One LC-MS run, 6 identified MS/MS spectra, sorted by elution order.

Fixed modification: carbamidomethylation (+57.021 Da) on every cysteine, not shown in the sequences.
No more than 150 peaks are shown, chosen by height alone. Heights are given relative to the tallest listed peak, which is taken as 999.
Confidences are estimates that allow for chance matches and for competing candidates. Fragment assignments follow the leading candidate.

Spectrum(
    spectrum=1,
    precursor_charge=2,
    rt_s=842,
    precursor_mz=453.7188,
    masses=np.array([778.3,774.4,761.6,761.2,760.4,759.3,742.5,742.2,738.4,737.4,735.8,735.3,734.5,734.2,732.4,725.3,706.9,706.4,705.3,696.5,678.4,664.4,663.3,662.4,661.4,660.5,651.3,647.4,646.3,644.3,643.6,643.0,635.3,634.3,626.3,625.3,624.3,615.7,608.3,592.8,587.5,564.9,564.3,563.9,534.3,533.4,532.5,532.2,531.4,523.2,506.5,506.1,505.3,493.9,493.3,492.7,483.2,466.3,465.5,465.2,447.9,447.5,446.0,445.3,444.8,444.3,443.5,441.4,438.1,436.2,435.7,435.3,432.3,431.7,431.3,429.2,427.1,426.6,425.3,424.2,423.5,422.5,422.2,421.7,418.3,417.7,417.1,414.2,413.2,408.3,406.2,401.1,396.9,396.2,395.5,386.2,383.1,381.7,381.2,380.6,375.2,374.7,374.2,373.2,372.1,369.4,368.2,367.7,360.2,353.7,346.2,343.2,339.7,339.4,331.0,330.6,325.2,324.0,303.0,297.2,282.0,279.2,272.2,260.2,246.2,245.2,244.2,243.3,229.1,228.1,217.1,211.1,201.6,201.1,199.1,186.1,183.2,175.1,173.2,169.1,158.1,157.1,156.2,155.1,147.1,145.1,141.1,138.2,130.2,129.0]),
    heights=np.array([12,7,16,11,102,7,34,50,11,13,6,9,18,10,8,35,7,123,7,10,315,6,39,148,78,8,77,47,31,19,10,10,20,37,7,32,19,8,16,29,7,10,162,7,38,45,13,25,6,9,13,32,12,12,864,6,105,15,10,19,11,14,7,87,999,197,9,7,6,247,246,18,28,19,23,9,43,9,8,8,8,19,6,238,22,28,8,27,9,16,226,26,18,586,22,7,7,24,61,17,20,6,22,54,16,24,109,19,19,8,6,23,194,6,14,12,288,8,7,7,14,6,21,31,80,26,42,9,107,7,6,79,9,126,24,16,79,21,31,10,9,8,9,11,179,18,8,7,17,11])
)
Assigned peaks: y1 = 147.1, y2 = 246.2, y3 = 406.2, y4 = 493.3, y5 = 564.3, y6 = 678.4, y6++ = 339.7, b2 = 229.1, b3 = 343.2, b4 = 414.2, b2-H2O = 211.1, b3-H2O = 325.2, b4-H2O = 396.2, b5-H2O = 483.2, a2 = 201.1, b7 or y7-NH3 = 760.4, precursor-H2O++ = 444.8
Shortlist:
#1 EVNASCVK: 0.99
Precursor error: -5.1 ppm | Explained intensity: 55% | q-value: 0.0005 | Protein match: Clathrin heavy chain (AB1Y20_005212, A0AB34J4Q6)

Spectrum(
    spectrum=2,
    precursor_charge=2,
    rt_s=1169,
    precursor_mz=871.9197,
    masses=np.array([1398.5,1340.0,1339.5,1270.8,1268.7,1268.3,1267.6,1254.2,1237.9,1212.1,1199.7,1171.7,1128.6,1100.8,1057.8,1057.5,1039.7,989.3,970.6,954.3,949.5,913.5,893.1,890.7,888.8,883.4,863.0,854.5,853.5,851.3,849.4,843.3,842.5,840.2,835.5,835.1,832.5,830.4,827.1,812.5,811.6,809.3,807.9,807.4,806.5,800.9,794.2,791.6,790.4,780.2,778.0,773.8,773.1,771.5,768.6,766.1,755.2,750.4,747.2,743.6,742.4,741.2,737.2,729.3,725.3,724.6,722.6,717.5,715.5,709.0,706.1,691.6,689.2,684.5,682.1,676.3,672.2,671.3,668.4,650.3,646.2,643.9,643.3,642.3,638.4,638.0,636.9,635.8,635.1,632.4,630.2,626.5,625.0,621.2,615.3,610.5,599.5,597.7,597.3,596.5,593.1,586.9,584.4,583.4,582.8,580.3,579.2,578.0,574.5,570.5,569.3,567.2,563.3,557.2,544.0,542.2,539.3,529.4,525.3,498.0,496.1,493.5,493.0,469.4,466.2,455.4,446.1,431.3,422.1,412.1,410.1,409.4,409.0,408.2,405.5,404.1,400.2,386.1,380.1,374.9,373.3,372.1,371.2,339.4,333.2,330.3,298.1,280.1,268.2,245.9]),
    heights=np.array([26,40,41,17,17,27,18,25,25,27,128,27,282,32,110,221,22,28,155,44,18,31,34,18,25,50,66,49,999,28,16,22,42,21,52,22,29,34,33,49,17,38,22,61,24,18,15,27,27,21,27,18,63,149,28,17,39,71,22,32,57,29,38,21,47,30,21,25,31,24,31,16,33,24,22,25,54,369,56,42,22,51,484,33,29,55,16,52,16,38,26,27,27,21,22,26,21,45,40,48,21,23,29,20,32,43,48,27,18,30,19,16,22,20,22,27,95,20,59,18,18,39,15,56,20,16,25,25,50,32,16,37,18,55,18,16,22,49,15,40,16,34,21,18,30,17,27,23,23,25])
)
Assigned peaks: y3 = 333.2, y7 = 643.3, y8 = 771.5, y9 = 842.5, y10 = 913.5, y11 = 970.6, y12 = 1057.5, y13 = 1128.6, y14 = 1199.7, b8 = 615.3, b9-H2O = 668.4, b12-H2O = 883.4
Shortlist:
#1 GGEGGDAAASGAAKPAAASAR: 0.99
Precursor error: -5.4 ppm | Explained intensity: 23% | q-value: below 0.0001 | Protein match: ER membrane protein complex subunit 10 (AB1Y20_021190, A0AB34JJF4)

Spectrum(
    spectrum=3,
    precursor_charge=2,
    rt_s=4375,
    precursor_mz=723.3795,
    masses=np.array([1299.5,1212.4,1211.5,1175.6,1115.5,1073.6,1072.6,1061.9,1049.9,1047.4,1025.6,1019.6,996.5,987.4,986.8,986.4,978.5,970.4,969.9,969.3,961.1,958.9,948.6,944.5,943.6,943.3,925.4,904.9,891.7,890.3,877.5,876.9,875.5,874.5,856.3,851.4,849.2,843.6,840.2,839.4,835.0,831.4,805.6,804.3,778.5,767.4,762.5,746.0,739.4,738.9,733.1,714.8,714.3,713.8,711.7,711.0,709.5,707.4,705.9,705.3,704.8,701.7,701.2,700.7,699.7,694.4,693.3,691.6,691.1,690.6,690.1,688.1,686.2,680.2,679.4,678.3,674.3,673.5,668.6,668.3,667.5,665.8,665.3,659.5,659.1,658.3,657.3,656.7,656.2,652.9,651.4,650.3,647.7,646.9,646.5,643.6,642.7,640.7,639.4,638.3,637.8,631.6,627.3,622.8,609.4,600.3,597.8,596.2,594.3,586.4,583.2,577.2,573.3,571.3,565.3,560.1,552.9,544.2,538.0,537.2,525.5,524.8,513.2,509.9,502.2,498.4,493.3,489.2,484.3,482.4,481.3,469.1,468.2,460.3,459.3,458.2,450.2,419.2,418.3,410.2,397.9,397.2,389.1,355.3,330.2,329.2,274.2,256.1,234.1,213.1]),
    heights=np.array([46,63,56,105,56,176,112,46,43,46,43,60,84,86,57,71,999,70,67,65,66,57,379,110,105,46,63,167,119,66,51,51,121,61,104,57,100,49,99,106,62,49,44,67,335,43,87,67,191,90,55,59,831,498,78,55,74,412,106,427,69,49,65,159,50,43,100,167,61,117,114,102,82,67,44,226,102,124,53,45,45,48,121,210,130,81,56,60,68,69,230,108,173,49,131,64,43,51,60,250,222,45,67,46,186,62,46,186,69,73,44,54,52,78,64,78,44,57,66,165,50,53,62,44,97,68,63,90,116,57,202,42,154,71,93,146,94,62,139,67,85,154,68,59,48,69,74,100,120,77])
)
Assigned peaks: y2 = 234.1, y4 = 450.2, y5 = 537.2, y6 = 650.3, y7 = 707.4, y8 = 778.5, y10 = 948.6, y12 = 1175.6, y14++ = 659.5, b6 = 498.4, b9 = 739.4, b12 = 996.5, y9-NH3 = 874.5, b6-NH3 = 481.3, b8-NH3 = 651.4, b12-H2O = 978.5, y9 or b11-H2O = 891.7, precursor-H2O++ = 714.3, b6-NH3 13C = 482.4, y5 13C = 538.0
Shortlist:
#1 GAAANLGLAGLSDTSK: 0.99
Precursor error: -5.3 ppm | Explained intensity: 30% | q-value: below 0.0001

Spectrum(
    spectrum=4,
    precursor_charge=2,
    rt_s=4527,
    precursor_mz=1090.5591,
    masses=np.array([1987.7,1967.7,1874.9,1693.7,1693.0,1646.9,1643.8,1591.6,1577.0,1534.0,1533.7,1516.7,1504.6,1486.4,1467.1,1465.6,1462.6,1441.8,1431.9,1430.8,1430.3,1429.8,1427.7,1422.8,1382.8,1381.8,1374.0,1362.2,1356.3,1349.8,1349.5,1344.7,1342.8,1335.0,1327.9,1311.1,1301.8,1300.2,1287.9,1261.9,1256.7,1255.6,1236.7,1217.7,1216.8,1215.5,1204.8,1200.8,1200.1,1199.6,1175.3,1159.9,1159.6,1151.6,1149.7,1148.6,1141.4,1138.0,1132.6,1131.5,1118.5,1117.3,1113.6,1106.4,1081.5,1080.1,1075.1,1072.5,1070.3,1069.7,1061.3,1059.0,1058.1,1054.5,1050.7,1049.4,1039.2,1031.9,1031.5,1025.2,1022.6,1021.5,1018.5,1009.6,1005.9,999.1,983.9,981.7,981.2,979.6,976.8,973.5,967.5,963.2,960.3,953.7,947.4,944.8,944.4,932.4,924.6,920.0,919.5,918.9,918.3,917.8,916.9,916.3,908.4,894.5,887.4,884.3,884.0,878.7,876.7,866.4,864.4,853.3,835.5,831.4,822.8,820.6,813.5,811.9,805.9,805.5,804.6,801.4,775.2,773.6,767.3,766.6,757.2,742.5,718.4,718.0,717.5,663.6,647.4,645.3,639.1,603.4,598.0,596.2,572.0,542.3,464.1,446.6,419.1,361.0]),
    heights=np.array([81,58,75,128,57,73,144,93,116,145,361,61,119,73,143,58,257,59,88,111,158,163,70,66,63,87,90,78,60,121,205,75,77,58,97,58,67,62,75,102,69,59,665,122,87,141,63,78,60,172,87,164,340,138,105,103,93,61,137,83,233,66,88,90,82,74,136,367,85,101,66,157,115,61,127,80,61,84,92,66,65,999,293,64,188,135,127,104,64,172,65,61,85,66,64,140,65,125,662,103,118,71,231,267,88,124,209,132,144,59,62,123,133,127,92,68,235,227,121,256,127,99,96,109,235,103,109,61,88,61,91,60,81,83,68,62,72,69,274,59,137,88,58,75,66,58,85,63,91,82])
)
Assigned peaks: y5 = 596.2, y8 = 853.3, y9 = 924.6, y10 = 1021.5, y11 = 1149.7, y12 = 1236.7, y13 = 1349.5, y14 = 1462.6, y15 = 1533.7, y15++ = 767.3, y16 = 1646.9, b7 = 647.4, b9 = 831.4, b10 = 944.4, b11 = 1031.5, b12 = 1159.6, b13 = 1256.7, y4-H2O = 464.1, y15-NH3 = 1516.7, b9-H2O = 813.5, y11-H2O or a12 = 1131.5, precursor-H2O++ = 1081.5, y10 13C = 1022.6
Shortlist:
#1 GGGPQHLALLSQPAGSINGSYR: 0.90
Precursor error: -4.5 ppm | Explained intensity: 29% | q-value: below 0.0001 | Protein match: phosphoenolpyruvate carboxylase (AB1Y20_013305, A0AB34IN59)

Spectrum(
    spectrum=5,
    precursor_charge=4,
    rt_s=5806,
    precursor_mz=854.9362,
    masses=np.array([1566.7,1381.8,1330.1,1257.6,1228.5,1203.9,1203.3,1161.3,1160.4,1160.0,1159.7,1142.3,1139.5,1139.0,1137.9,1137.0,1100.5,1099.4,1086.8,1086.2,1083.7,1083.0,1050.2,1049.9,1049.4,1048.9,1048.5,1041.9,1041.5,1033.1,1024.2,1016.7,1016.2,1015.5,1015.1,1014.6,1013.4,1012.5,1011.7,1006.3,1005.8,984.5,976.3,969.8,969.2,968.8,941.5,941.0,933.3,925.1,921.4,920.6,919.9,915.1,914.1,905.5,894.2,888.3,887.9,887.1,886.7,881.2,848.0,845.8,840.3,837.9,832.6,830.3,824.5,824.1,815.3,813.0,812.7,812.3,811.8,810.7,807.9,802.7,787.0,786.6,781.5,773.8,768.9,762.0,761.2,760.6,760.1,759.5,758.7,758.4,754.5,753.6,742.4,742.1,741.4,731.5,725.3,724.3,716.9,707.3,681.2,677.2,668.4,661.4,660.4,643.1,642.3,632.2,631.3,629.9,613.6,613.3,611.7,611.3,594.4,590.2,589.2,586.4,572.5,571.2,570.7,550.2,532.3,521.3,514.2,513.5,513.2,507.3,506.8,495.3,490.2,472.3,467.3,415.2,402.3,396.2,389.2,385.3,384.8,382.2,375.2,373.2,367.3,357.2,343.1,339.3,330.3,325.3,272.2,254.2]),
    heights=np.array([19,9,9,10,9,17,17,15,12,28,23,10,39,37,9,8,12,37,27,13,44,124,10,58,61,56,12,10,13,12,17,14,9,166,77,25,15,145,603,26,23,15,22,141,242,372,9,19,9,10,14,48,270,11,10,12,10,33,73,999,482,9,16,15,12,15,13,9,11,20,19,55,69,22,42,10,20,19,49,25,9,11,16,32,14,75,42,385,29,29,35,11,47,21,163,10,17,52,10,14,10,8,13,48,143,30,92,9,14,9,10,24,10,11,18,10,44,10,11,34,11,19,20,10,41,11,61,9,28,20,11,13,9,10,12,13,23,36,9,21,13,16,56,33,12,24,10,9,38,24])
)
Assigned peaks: y6 = 786.6, y8++ = 506.8, y9 = 1099.4, y24+++ = 887.1, y25+++ = 919.9, y26+++ = 968.8, y27+++ = 1011.7, y29+++ = 1083.0, b3 = 272.2, b4 = 385.3, b5 = 513.2, b6 = 660.4, b7 = 759.5, b22++ = 1159.7, b3-H2O = 254.2, b4-H2O = 367.3, b5-H2O = 495.3, b6-H2O = 642.3, b7-H2O = 741.4, b6-H2O 13C = 643.1, b6 13C = 661.4, y9 13C = 1100.5
Shortlist:
#1 AVTLQFVPQRPDIAADKPAGLESPEYEAFEK: 0.99
Precursor error: -4.2 ppm | Explained intensity: 49% | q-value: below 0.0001

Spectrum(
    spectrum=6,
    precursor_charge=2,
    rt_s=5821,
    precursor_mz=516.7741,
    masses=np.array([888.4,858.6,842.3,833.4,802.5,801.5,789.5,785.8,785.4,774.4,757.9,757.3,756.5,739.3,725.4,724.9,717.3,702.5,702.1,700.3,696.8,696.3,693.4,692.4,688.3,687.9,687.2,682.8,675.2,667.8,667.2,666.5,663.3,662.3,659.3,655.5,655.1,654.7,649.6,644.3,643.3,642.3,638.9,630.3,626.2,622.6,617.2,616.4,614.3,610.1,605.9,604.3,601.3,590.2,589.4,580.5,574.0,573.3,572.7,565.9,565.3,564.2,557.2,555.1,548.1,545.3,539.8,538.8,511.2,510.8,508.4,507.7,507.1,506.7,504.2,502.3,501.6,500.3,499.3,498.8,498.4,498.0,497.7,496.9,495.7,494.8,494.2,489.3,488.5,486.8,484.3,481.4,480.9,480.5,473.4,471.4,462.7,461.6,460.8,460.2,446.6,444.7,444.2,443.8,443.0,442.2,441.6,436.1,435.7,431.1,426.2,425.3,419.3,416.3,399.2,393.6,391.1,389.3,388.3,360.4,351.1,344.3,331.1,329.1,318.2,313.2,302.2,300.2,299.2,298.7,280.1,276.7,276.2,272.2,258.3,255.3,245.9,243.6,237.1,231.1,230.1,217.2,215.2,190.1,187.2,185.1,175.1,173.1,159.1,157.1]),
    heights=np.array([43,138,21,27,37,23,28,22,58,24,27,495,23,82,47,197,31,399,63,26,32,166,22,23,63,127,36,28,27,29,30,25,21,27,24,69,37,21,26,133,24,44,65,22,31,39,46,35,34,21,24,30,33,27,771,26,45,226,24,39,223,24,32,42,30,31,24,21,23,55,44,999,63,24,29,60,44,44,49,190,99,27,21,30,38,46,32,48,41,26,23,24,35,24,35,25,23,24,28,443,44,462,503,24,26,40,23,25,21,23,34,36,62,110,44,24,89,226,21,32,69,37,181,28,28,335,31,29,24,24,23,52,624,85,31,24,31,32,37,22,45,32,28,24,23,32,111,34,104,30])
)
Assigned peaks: y1 = 175.1, y2 = 276.2, y3 = 389.3, y4 = 460.2, y5 = 589.4, y6 = 702.5, y7++ = 444.7, b3 = 331.1, b4 = 444.2, b5 = 573.3, b6 = 644.3, b7 = 757.3, b8 = 858.6, b3-H2O = 313.2, precursor-H2O++ = 507.7, imm W = 159.1
Shortlist:
#1 GSWLEALTR: 0.99
Precursor error: -6.1 ppm | Explained intensity: 53% | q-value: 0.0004 | Protein match: Serine aminopeptidase S33 domain-containing protein (AB1Y20_000617, A0AB34K8M8)

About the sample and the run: Sample species: Prymnesium parvum. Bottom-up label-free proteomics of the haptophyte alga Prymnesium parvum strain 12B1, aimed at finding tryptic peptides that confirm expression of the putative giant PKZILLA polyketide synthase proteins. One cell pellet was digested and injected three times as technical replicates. Recorded for this sample: strain: 12B1; material: lyophilized cell pellet; extract: tryptic peptides (urea/SDS lysate). Protease used: trypsin. The instrument was Orbitrap Fusion, and the fragmentation method was CID. Expect fragment mass errors of up to 0.5 m/z.